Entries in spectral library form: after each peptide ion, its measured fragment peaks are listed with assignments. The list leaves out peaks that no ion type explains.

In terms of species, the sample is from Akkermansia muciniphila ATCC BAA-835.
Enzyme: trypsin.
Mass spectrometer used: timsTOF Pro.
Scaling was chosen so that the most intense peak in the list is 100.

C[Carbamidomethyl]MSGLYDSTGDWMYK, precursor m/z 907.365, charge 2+
1813.717,100 [parent]
1265.511,5 [y10]
1102.451,9 [y9]
1015.377,2 [b9]
997.371,1 [b9-18]
987.422,5 [y8]
914.334,2 [b8]
898.838,1 [parent-17^2]
898.362,3 [parent-18^2]
827.309,5 [b7]
799.341,8 [y6]
712.279,6 [b6]
633.258,1 [y10^2]
627.291,7 [y4]
549.215,11 [b5]
521.219,8 [a5]
441.214,4 [y3]
436.131,4 [b4]
418.120,6 [b4-18]
379.111,7 [b3]
310.176,2 [y2]
292.080,5 [b2]
264.081,4 [a2]
Confidence in the match: 99%